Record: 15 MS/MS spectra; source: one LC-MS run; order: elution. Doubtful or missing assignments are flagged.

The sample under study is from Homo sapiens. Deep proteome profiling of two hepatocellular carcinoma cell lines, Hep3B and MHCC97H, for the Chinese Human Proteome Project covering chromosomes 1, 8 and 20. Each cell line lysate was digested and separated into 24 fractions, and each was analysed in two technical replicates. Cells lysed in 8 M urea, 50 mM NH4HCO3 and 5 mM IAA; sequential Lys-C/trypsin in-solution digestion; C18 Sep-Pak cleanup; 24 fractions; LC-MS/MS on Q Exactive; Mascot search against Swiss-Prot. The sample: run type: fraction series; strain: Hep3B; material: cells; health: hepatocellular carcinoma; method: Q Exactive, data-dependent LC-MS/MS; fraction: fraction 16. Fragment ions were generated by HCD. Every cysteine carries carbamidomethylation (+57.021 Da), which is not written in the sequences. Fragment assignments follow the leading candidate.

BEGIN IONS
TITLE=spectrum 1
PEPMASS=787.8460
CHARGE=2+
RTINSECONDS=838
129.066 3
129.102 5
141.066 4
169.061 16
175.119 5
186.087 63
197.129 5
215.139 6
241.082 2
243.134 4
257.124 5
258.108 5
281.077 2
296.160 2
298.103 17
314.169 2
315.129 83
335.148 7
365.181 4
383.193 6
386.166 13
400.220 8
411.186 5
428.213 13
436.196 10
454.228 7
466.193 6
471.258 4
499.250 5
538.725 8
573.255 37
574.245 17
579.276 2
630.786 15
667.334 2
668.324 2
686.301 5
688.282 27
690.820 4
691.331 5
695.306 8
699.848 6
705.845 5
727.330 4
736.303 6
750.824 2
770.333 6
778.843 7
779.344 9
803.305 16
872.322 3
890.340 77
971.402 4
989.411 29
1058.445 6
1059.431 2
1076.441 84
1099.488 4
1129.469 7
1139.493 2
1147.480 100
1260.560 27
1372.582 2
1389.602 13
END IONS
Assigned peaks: 175.119 y1; 335.148 y2; 436.196 y3; 573.255 y4; 688.282 y5; 803.305 y6; 890.340 y7; 989.411 y8; 1076.441 y9; 538.725 y9++; 1147.480 y10; 574.245 y10++; 1260.560 y11; 630.786 y11++; 1389.602 y12; 695.306 y12++; 186.087 b2; 315.129 b3; 428.213 b4; 499.250 b5; 1139.493 b11; 872.322 y7-H2O; 971.402 y8-H2O; 1129.469 y10-H2O; 1372.582 y12-NH3; 686.301 y12-H2O++; 750.824 y13-NH3++; 169.061 b2-NH3; 298.103 b3-NH3; 411.186 b4-NH3; 667.334 b7-H2O; 668.324 b7-NH3; 400.220 a4; 471.258 a5; 778.843 p-H2O++; 215.139 internal-EI-CO; 243.134 internal-EI; 258.108 internal-QE; 296.160 internal-EIA-H2O; 314.169 internal-EIA; 779.344 p-H2O++ iso1
Candidates: {"GQEIASVSDDHTCR": "secure"}
Monoisotopic mass: 1573.6791 Da; Precursor mass error: -1.0 ppm; Matched intensity: 87%; Organism: Homo sapiens

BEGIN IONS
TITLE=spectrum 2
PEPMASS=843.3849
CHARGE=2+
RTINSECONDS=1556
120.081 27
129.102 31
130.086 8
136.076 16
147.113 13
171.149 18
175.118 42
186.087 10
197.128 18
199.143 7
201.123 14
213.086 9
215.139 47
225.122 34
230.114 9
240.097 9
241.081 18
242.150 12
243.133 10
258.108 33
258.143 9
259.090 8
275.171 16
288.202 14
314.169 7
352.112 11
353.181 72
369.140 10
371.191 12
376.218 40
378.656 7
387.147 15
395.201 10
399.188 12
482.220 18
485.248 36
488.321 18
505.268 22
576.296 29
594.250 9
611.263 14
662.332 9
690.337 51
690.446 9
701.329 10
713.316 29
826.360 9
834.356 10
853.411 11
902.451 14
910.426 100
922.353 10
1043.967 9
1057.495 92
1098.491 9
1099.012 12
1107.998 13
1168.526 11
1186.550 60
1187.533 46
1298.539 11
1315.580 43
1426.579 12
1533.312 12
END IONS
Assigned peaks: 147.113 y1; 275.171 y2; 376.218 y3; 505.268 y4; 576.296 y5; 690.337 y6; 853.411 y7; 910.426 y8; 1057.495 y9; 1186.550 y10; 1315.580 y11; 243.133 b2; 371.191 b3; 129.102 y1-H2O; 130.086 y1-NH3; 258.143 y2-NH3; 1168.526 y10-H2O; 1298.539 y11-NH3; 713.316 y12-H2O++; 225.122 b2-H2O; 353.181 b3-H2O; 482.220 b4-H2O; 611.263 b5-H2O; 215.139 a2; 186.087 internal-NA; 230.114 internal-TQ; 240.097 internal-QE-H2O; 241.081 internal-EE-H2O; 242.150 internal-LQ; 258.108 internal-QE; 259.090 internal-EE; 369.140 internal-QEE-H2O; 387.147 internal-QEE; 120.081 imm(F); 136.076 imm(Y)
Candidates: {"ELQEEFGYNAETQK": "secure"}
Monoisotopic mass: 1684.7580 Da; Precursor mass error: -1.7 ppm; Matched intensity: 70%; Organism: Homo sapiens

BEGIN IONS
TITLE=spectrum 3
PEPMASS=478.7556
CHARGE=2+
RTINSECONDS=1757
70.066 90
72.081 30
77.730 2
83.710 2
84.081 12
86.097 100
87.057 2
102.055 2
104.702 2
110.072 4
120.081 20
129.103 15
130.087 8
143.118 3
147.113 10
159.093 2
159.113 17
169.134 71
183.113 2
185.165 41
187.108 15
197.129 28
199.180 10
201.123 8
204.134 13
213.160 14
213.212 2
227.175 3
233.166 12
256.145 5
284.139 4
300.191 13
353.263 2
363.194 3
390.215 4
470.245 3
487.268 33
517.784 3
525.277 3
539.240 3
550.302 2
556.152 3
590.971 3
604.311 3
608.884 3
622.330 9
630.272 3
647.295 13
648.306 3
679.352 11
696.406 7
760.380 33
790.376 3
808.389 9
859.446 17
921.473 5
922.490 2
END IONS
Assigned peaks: 147.113 y1; 204.134 y2; 390.215 y3; 487.268 y4; 647.295 y5; 760.380 y6; 859.446 y7; 197.129 b2; 470.245 b4; 129.103 y1-H2O; 130.087 y1-NH3; 187.108 y2-NH3; 630.272 y5-NH3; 169.134 a2; 185.165 internal-VL-CO; 213.160 internal-VL; 256.145 internal-PW-CO; 284.139 internal-PW; 70.066 imm(P); 72.081 imm(V); 84.081 imm(K-NH3); 86.097 imm(L/I); 159.093 imm(W)
Candidates: {"PVLCPWGK": "secure"}
Monoisotopic mass: 955.4950 Da; Precursor mass error: +1.8 ppm; Matched intensity: 76%; Organism: Homo sapiens

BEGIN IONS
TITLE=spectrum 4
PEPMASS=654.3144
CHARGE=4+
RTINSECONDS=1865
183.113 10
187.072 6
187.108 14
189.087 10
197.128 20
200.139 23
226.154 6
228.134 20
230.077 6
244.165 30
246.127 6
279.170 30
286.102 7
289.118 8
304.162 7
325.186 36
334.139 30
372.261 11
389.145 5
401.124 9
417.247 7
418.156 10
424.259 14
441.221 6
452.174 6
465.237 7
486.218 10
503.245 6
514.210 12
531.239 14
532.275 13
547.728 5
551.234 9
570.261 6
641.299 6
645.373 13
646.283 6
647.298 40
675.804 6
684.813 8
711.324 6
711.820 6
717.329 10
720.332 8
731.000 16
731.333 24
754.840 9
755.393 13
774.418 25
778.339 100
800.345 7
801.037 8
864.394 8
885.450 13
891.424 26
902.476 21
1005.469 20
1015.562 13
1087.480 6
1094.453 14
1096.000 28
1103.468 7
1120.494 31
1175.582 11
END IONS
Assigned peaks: 244.165 y2; 372.261 y3; 645.373 y5; 774.418 y6; 902.476 y7; 1015.562 y8; 1175.582 y9; 1096.000 y18++; 731.000 y18+++; 197.128 b2; 325.186 b3; 424.259 b4; 641.299 b11++; 684.813 b12++; 720.332 b13++; 800.345 b14++; 226.154 y2-H2O; 885.450 y7-NH3; 1087.480 y18-NH3++; 675.804 b12-H2O++; 711.324 b13-H2O++; 711.820 b13-NH3++; 452.174 internal-PCGH; 731.333 y18+++ iso1
Candidates: {"PVQVPCGHVFCSACLQECLKPK": "secure"}
Monoisotopic mass: 2613.2324 Da; Precursor mass error: -1.5 ppm; Matched intensity: 37%; Organism: Homo sapiens
Probably mixed in: DVDDFFEHER (2+, m/z 654.78): 304.162 y2; 441.221 y3; 570.261 y4; 717.329 y5; 864.394 y6; 1094.453 y8

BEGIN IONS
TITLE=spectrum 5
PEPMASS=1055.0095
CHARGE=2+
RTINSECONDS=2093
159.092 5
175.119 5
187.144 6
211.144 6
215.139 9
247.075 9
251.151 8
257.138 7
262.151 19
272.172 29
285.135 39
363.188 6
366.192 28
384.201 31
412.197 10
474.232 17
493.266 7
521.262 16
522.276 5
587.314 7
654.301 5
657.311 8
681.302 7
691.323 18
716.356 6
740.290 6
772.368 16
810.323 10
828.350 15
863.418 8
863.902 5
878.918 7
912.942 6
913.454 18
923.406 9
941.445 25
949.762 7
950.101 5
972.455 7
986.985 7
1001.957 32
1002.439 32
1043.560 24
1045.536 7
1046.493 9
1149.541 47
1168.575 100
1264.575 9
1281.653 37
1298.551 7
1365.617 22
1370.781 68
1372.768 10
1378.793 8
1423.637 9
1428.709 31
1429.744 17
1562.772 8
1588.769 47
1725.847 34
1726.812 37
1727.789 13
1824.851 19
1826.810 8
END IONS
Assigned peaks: 175.119 y1; 272.172 y2; 772.368 y7; 972.455 y9; 1168.575 y11; 1281.653 y12; 1428.709 y13; 1588.769 y14; 1725.847 y15; 863.418 y15++; 1824.851 y16; 912.942 y16++; 285.135 b2; 384.201 b3; 521.262 b4; 681.302 b5; 828.350 b6; 941.445 b7; 366.192 b3-H2O; 257.138 a2; 493.266 a4; 913.454 a7; 1046.493 p-NH3++; 211.144 internal-LP; 159.092 imm(W)
Candidates: {"HFVHCFLPVAEGWAGEPR": "secure"}
Monoisotopic mass: 2108.0050 Da; Precursor mass error: -0.3 ppm; Matched intensity: 50%; Organism: Homo sapiens

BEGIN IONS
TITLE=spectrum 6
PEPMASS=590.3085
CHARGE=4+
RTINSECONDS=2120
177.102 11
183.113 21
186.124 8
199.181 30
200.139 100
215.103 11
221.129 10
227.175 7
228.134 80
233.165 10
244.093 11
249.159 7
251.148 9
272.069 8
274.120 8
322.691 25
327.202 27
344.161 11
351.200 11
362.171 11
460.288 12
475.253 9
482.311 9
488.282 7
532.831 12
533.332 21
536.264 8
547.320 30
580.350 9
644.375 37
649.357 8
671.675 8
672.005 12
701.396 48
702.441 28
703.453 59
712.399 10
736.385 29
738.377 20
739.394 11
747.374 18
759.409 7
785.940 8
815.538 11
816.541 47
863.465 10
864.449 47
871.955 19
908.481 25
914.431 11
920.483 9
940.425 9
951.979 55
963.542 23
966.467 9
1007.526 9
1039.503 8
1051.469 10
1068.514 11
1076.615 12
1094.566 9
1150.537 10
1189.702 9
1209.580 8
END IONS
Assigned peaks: 460.288 y5; 547.320 y6; 183.113 y6+++; 644.375 y7; 322.691 y7++; 701.396 y8; 351.200 y8++; 864.449 y9; 963.542 y10; 1076.615 y11; 1189.702 y12; 712.399 y14++; 785.940 y15++; 871.955 y17++; 951.979 y18++; 228.134 b2; 327.202 b3; 747.374 b13++; 863.465 y17-NH3++; 738.377 b13-H2O++; 200.139 a2; 186.124 internal-GK; 199.181 internal-LL-CO; 227.175 internal-LL; 251.148 internal-HL
Candidates: {"NLVQCGDFPHLLVYGPSGAGKK selected as M+1": "probable"}
Monoisotopic mass: 2356.1998 Da; Matched intensity: 56%; Organism: Homo sapiens

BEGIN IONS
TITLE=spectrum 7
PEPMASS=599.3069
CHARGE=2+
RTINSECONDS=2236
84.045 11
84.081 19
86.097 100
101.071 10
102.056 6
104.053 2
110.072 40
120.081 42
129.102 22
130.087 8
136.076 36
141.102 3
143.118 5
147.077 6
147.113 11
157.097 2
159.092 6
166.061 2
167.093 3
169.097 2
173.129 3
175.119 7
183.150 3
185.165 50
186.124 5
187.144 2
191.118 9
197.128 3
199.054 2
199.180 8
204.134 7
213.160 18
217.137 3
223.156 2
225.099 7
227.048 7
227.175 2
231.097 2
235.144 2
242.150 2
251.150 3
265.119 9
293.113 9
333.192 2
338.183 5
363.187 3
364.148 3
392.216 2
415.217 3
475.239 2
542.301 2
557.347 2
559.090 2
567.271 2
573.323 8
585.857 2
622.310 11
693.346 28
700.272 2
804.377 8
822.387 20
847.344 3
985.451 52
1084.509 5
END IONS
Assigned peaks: 175.119 y1; 475.239 y3; 622.310 y4; 693.346 y5; 822.387 y6; 985.451 y7; 1084.509 y8; 213.160 b2; 804.377 y6-H2O; 185.165 a2; 265.119 internal-YE-CO; 293.113 internal-YE; 364.148 internal-YEA; 84.045 imm(E-H2O); 86.097 imm(L/I); 102.056 imm(E); 120.081 imm(F); 136.076 imm(Y); 159.092 imm(W)
Candidates: {"LVYEAFNWR": "secure"}
Monoisotopic mass: 1196.5978 Da; Precursor mass error: +1.2 ppm; Matched intensity: 63%; Organism: Homo sapiens

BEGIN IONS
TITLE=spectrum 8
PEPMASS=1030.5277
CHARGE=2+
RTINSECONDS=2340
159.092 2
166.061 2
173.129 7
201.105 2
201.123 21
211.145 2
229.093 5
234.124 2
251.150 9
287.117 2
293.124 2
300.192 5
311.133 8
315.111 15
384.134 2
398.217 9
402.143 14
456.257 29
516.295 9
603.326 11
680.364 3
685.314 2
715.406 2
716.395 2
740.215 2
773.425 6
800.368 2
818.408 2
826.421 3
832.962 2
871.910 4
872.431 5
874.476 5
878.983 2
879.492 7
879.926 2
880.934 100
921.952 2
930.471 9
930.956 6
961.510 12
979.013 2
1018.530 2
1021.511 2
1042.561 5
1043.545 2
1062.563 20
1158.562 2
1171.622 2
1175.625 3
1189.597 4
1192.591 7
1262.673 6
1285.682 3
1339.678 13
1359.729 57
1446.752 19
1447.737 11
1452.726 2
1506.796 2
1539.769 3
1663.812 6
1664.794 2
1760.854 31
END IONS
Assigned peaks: 516.295 y4; 603.326 y5; 773.425 y7; 874.476 y8; 961.510 y9; 1062.563 y10; 1175.625 y11; 1262.673 y12; 1359.729 y13; 680.364 y13++; 1446.752 y14; 1663.812 y16; 1760.854 y17; 880.934 y17++; 930.471 y18++; 201.123 b2; 300.192 b3; 872.431 y17-NH3++; 921.952 y18-NH3++; 173.129 a2; 1021.511 p-H2O++; 315.111 internal-PGC; 402.143 internal-PGCS
Candidates: {"SLVPGCSPSITSTGLSPFPR": "secure"}
Monoisotopic mass: 2059.0408 Da; Precursor mass error: +0.0 ppm; Matched intensity: 68%; Organism: Homo sapiens

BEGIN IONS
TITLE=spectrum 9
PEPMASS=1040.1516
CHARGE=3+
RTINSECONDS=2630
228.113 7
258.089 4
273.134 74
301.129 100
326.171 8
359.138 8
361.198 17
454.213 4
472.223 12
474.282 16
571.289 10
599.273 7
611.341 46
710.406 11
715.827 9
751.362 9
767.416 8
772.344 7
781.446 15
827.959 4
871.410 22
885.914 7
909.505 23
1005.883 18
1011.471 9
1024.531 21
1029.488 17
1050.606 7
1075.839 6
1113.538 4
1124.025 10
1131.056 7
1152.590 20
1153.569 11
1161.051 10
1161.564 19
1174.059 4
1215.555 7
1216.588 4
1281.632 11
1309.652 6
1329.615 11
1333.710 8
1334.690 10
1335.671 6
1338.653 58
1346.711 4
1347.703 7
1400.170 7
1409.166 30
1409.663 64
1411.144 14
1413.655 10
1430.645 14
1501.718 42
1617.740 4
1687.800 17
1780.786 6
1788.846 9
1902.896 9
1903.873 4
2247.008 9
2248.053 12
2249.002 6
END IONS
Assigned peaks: 361.198 y2; 474.282 y3; 611.341 y4; 710.406 y5; 781.446 y6; 909.505 y7; 1024.531 y8; 1152.590 y9; 1281.632 y10; 1338.653 y11; 1501.718 y12; 751.362 y12++; 1687.800 y13; 1788.846 y14; 1902.896 y15; 1124.025 y18++; 1409.166 y23++; 301.129 b2; 772.344 b6; 871.410 b7; 1029.488 b9; 1215.555 b10; 1329.615 b11; 1430.645 b12; 715.827 b12++; 885.914 y14-H2O++; 1011.471 b9-H2O; 599.273 b10-H2O++; 273.134 a2; 258.089 internal-PC; 359.138 internal-PCT; 472.223 internal-PCTL; 571.289 internal-PCTLV; 1409.663 y23++ iso1
Candidates: {"HYPCTLVGTWNTWYGEQDQAVHLWR selected as M+1": "probable"}
Monoisotopic mass: 3116.4352 Da; Matched intensity: 76%; Organism: Homo sapiens

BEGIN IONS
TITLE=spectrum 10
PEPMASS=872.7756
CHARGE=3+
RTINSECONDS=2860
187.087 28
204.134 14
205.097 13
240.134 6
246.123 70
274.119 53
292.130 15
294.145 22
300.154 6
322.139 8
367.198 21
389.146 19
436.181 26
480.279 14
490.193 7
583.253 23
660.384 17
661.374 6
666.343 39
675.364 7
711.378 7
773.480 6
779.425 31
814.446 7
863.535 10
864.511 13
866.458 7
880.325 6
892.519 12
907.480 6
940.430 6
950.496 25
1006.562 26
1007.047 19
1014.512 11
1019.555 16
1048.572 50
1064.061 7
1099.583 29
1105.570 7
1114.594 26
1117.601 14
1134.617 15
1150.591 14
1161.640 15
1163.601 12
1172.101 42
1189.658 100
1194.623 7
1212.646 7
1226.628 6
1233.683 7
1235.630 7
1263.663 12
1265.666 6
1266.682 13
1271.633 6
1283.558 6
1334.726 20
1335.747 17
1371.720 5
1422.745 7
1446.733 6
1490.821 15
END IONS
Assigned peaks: 204.134 y2; 367.198 y3; 480.279 y4; 666.343 y6; 779.425 y7; 892.519 y8; 1006.562 y9; 1134.617 y10; 1233.683 y11; 1334.726 y12; 1490.821 y14; 814.446 y15++; 950.496 y18++; 1007.047 y19++; 1064.061 y20++; 1114.594 y21++; 1172.101 y22++; 274.119 b2; 389.146 b3; 490.193 b4; 1117.601 y10-NH3; 1105.570 y21-H2O++; 1163.601 y22-NH3++; 583.253 b11-H2O++; 246.123 a2; 300.154 internal-LGE
Candidates: {"SWDTNLSGQHGVTVQNLLGELYGK": "secure"}
Monoisotopic mass: 2615.2980 Da; Precursor mass error: +2.7 ppm; Matched intensity: 50%; Organism: Homo sapiens

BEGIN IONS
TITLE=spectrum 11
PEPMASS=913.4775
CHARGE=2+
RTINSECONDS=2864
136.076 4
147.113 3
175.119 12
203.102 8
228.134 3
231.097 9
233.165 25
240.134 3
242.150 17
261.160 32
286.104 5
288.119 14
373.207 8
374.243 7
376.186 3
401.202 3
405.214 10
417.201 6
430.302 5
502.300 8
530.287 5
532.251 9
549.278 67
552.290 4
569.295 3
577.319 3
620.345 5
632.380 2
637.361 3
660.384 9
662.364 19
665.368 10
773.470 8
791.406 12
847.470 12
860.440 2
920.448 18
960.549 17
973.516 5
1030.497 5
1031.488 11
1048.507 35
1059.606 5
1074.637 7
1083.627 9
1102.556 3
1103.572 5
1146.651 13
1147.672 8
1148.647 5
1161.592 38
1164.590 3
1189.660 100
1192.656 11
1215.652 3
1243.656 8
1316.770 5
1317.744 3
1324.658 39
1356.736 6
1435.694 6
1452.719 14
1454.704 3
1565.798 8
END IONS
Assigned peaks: 175.119 y1; 549.278 y4; 662.364 y5; 791.406 y6; 920.448 y7; 1048.507 y8; 1161.592 y9; 1324.658 y10; 1452.719 y11; 1565.798 y12; 261.160 b2; 374.243 b3; 502.300 b4; 665.368 b5; 1164.590 b9; 532.251 y4-NH3; 1030.497 y8-H2O; 1031.488 y8-NH3; 1435.694 y11-NH3; 1356.736 b11-H2O; 233.165 a2; 242.150 internal-LQ; 405.214 internal-LQY; 136.076 imm(Y)
Candidates: {"FLLQYIQEEIPNYR": "secure"}
Monoisotopic mass: 1824.9410 Da; Precursor mass error: -0.3 ppm; Matched intensity: 55%; Organism: Homo sapiens

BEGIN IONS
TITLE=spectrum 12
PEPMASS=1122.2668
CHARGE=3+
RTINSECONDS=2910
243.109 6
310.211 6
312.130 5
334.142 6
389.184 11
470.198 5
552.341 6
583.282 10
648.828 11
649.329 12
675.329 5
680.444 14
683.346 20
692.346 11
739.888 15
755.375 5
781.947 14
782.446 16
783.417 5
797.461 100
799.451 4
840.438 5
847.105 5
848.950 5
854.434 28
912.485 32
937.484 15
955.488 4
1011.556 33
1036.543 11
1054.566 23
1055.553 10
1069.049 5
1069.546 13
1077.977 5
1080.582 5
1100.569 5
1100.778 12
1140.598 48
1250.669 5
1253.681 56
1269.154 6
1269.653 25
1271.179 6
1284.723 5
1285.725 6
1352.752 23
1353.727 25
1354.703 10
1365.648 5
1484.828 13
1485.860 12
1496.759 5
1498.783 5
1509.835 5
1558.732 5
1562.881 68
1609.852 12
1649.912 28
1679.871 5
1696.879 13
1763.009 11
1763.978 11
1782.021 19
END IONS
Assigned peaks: 797.461 y7; 912.485 y8; 1011.556 y9; 1140.598 y10; 1253.681 y11; 1352.752 y12; 1562.881 y14; 781.947 y14++; 1649.912 y15; 1763.009 y16; 312.130 b5-H2O; 310.211 internal-PLV; 552.341 internal-PLVLE; 782.446 y14++ iso1
Candidates: {"GGASGMGGITAVTVN(+0.98)QSLLSPLVLEVDPNIQAVR": "outside chance", "GGASGMGGITAVTVNQSLLSPLVLEVDPNIQAVR selected as M+1": "outside chance", "GGASGMGGITAVTVNQ(+0.98)SLLSPLVLEVDPNIQAVR": "outside chance"}
Organism: Homo sapiens

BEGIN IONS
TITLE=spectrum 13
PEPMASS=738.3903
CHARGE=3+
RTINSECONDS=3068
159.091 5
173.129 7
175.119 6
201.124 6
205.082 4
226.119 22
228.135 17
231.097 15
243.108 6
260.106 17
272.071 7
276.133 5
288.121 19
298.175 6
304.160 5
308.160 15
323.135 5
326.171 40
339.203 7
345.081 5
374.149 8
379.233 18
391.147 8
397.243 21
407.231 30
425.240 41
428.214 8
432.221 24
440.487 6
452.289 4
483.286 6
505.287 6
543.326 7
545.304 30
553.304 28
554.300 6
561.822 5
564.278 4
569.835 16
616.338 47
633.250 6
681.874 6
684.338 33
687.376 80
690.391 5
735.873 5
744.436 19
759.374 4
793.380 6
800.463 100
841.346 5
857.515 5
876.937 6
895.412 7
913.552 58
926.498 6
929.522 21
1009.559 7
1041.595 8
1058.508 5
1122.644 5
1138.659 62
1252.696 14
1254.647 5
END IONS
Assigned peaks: 175.119 y1; 304.160 y2; 432.221 y3; 545.304 y4; 616.338 y5; 687.376 y6; 800.463 y7; 913.552 y8; 1041.595 y9; 1138.659 y10; 569.835 y10++; 1252.696 y11; 681.874 y12-H2O++; 876.937 y15-H2O++; 926.498 y16-H2O++; 326.171 b3-NH3; 425.240 b4-NH3; 553.304 b5-NH3; 684.338 b6-NH3; 173.129 internal-TV-CO; 201.124 internal-TV; 226.119 internal-PQ; 228.135 internal-VQ; 243.108 internal-QN; 260.106 internal-QM; 339.203 internal-PQI; 374.149 internal-MQN; 391.147 internal-QMM; 452.289 internal-PQIL
Candidates: {"QLTVQMMQNPQILAALQER selected as M+1": "favoured", "Q(+0.98)LTVQMMQNPQILAALQER": "outside chance"}
Either deamidation, or the instrument picked a heavier isotope.
Organism: Homo sapiens

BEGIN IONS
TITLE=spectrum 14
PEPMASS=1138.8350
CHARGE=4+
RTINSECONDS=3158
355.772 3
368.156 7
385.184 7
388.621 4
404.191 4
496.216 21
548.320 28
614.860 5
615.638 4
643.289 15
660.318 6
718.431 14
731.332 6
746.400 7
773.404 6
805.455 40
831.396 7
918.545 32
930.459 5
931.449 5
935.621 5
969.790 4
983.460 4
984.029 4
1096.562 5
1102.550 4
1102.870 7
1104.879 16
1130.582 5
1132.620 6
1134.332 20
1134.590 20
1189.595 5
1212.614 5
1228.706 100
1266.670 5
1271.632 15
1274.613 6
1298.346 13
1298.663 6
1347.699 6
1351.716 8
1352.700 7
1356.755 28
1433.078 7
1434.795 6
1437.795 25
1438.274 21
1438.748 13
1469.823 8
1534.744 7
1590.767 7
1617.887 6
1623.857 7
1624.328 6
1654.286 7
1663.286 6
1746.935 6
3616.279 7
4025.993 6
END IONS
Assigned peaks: 548.320 y4; 718.431 y6; 805.455 y7; 918.545 y8; 1228.706 y11; 614.860 y11++; 1356.755 y12; 1469.823 y13; 1437.795 y26++; 1623.857 y29++; 385.184 b3; 660.318 b5; 1351.716 y24-H2O++; 368.156 b3-NH3; 496.216 b4-NH3; 643.289 b5-NH3; 1134.332 p-NH3++++; 404.191 internal-QQF; 1134.590 p-NH3++++ iso1
Candidates: {"QQQQFSSLDDKPQFPGASAEFIDKLEFIQPNVISGIPIYR selected as M+1": "probable"}
Monoisotopic mass: 4550.3122 Da; Matched intensity: 59%; Organism: Homo sapiens

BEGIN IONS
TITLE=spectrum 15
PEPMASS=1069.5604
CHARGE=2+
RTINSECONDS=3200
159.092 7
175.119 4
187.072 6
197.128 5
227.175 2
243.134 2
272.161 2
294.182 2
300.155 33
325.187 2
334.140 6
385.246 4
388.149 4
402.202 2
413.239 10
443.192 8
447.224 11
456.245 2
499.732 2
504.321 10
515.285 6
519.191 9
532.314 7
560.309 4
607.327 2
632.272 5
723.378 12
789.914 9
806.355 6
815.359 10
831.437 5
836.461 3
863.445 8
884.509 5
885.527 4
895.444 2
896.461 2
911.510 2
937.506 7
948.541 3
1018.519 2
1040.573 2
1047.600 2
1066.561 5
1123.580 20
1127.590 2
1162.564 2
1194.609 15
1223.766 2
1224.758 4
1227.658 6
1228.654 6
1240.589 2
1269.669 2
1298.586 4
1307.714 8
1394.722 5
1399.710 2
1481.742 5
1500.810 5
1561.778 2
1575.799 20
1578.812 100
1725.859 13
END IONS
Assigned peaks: 175.119 y1; 723.378 y7; 836.461 y8; 937.506 y9; 1066.561 y10; 1123.580 y11; 1194.609 y12; 1307.714 y13; 1394.722 y14; 1481.742 y15; 1578.812 y16; 789.914 y16++; 1725.859 y17; 863.445 y17++; 187.072 b2; 300.155 b3; 413.239 b4; 560.309 b5; 1561.778 y16-NH3; 272.161 a3; 385.246 a4; 532.314 a5; 227.175 internal-LL; 243.134 internal-EL; 456.245 internal-PSSLA
Candidates: {"GELLFPSSLAGETLGSFSGLR": "secure"}
Monoisotopic mass: 2137.1055 Da; Precursor mass error: +0.3 ppm; Matched intensity: 61%; Organism: Homo sapiens